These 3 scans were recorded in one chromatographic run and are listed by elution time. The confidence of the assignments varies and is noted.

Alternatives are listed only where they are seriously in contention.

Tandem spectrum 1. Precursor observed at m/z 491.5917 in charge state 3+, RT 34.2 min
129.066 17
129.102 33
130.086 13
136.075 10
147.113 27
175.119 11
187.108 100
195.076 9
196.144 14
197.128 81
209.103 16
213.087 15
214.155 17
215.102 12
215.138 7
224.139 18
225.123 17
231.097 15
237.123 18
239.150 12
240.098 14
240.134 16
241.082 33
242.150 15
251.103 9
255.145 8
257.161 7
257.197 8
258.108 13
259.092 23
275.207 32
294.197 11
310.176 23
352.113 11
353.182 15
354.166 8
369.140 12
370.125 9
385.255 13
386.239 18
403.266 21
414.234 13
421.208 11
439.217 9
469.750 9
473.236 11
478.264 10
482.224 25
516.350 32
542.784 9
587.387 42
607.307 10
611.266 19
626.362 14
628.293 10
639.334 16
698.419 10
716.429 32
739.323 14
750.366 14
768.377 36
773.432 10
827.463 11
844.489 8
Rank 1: QLEEEQQ[Deamidated]ALQKK (confidence 0.98)
Chemical formula: C62H105N17O24; Source protein: Tropomyosin beta chain (TPM2, P07951)
Matched peaks: 147.113 y1 +K, 275.207 y2 +K, 403.266 y3 +Q, 516.350 y4 +L, 587.387 y5 +A, 294.197 y5++, 716.429 y6 +Q[Deamidated], 844.489 y7 +Q, 242.150 b2 +QL, 129.102 y1-H2O, 130.086 y1-NH3, 257.197 y2-H2O, 385.255 y3-H2O, 386.239 y3-NH3, 827.463 y7-NH3, 414.234 y7-NH3++, 478.264 y8-H2O++, 542.784 y9-H2O++, 607.307 y10-H2O++, 224.139 b2-H2O, 225.123 b2-NH3, 353.182 b3-H2O, 354.166 b3-NH3, 482.224 b4-H2O, 611.266 b5-H2O, 739.323 b6-H2O, 214.155 a2

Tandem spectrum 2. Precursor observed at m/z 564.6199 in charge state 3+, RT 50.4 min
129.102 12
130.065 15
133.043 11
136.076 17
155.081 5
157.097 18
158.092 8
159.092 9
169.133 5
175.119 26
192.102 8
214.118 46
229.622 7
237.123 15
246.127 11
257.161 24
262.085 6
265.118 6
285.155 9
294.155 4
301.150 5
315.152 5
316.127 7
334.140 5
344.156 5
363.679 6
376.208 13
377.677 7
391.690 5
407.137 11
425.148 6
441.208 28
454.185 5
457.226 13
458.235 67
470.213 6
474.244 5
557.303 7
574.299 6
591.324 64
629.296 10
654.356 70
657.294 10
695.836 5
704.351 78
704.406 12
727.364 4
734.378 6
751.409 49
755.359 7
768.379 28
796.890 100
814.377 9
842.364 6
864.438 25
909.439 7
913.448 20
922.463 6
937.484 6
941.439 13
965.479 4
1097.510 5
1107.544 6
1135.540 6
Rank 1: VGGAPGRC[Carbamidomethyl]WPPVPGER (confidence 0.99)
Chemical formula: C74H114N24O20S; Source protein: Glutathione hydrolase 5 proenzyme (GGT5, P36269)
Matched peaks: 175.119 y1 +R, 458.235 y4 +PGE, 229.622 y4++, 557.303 y5 +V, 654.356 y6 +P, 751.409 y7 +P, 376.208 y7++, 937.484 y8 +W, 1097.510 y9 +C[Carbamidomethyl], 704.351 y12++ +PGR, 768.379 y14++ +GA, 796.890 y15++ +G, 157.097 b2 +VG, 214.118 b3 +G, 285.155 b4 +A, 755.359 b8, 941.439 b9 +W, 1135.540 b11 +PP, 158.092 y1-NH3, 344.156 y3-NH3, 441.208 y4-NH3, 734.378 y7-NH3, 695.836 y12-NH3++, 129.102 a2, 257.161 a4, 727.364 a8, 913.448 a9, 1107.544 a11, 155.081 internal PG, 657.294 internal PGRC[Carbamidomethyl]W, 133.043 imm(C(cam)), 159.092 imm(W)

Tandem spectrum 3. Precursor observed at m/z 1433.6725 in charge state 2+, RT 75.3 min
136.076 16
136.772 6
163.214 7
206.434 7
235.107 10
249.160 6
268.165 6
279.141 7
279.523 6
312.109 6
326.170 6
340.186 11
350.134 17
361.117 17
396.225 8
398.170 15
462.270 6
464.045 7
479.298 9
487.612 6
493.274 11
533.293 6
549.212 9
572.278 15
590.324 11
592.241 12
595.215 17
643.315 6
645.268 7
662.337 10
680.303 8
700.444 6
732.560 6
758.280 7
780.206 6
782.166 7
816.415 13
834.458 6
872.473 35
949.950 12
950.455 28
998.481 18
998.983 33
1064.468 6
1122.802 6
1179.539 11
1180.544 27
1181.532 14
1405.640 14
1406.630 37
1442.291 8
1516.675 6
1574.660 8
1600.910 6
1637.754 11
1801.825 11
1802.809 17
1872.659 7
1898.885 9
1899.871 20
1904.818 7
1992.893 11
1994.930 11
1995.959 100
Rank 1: GGMDYAYIPPPGLQPEPGYGYAPNQ[Deamidated]GR (confidence 0.45); GGMDYAYIPPPGLQPEPGYGYAPN[Deamidated]QGR (confidence 0.40)
Too few site-determining ions to place the modification firmly.
Source protein: Lipoma-preferred partner (LPP, Q93052)
Matched peaks for the first candidate: 572.278 y5, 643.315 y6 +A, 1180.544 y11, 1406.630 y13 +PE, 1801.825 y17, 1898.885 y18 +P, 949.950 y18++, 1995.959 y19 +P, 998.481 y19++, 361.117 b4, 595.215 b6 +YA, 758.280 b7 +Y, 1516.675 y14-H2O, 268.165 internal PGL, 350.134 internal DYA, 396.225 internal PGLQ, 398.170 internal YAY, 462.270 internal PPPGL, 493.274 internal PPGLQ, 136.076 imm(Y), 998.983 y19++ isotope

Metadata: In terms of species, the sample is from Homo sapiens. The sample: clinical group: histologically normal; time: adult; material: gallbladder; extract: basic reversed-phase peptide fractionation; method: basic reversed-phase fractionation, LTQ Orbitrap Elite; fraction: 11. Proteolytic enzyme: trypsin. Fragmentation by HCD.